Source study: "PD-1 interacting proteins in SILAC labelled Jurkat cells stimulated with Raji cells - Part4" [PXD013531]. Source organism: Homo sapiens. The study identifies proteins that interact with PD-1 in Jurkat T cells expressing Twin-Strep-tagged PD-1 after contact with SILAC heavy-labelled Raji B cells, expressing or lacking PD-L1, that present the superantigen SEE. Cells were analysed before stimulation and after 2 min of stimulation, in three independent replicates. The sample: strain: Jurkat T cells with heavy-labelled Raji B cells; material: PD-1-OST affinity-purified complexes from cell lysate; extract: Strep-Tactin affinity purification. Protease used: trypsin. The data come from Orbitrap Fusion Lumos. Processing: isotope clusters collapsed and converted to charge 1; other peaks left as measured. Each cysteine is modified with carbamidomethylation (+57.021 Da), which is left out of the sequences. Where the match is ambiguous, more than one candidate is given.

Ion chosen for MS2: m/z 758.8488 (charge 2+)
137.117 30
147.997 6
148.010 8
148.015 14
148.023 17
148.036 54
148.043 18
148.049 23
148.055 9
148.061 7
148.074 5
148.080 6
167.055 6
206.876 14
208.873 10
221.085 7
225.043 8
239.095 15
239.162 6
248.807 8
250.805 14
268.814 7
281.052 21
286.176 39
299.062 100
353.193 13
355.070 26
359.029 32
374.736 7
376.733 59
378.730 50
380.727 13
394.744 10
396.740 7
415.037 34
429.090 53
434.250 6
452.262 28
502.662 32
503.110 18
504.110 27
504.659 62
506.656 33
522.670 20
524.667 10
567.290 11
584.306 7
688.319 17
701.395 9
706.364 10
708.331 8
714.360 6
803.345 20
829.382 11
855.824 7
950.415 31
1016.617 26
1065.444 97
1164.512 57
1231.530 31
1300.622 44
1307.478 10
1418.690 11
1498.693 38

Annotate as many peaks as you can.
mz,ion
286.176,y2
688.319,y6
803.345,y7
950.415,y8
1065.444,y9
1164.512,y10
1300.622,y11
708.331,y12^2
353.193,b3
452.262,b4
567.290,b5
714.360,b6
829.382,b7
1231.530,b11
434.250,b4-H2O

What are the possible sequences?
  TDK[Label:13C(6)15N(2)]VDFDSAEDTR[Label:13C(6)15N(4)] - 0.99

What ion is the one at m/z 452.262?
The ion b4 accounts for m/z 452.262: the first 4 residues (TDKV), charge 1+.